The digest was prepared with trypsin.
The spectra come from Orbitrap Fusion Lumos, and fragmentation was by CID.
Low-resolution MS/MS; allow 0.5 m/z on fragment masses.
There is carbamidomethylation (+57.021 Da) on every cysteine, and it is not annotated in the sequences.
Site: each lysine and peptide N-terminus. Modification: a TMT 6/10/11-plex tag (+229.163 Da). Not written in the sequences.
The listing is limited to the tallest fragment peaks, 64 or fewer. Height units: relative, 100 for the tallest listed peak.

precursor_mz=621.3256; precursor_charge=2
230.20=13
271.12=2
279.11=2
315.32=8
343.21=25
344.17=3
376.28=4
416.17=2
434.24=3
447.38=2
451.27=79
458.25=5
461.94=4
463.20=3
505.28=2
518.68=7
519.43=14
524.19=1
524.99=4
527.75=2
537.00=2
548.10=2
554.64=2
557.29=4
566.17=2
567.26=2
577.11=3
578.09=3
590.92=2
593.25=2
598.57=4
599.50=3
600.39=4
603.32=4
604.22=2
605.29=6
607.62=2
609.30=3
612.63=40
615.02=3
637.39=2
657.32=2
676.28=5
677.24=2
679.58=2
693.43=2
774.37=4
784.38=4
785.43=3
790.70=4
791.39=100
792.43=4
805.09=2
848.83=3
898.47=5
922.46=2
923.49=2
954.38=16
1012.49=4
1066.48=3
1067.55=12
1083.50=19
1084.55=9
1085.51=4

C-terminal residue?
Arginine [R].

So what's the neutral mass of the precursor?
The neutral mass is 1240.637 Da, from (m/z − 1.00728) × 2.

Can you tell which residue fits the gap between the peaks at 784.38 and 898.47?
The gap amounts to 114.09; the matching residue is asparagine (N) at residue mass 114.04.

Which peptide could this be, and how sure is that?
NNFADYLR, probability 0.99

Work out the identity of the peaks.
b1+ 344.17
y3-NH3+ 434.24
y3+ 451.27
b2+ 458.25
b3+ 605.29
precursor-H2O++ 612.63
b4+ 676.28
b4+ isotope 677.24
b5-NH3+ 774.37
y6+ 784.38
b5+ 791.39
b5+ isotope 792.43
y7+ 898.47
b6+ 954.38
b7+ 1067.55

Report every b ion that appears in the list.
b1, b2, b3, b4, b5, b6 and b7.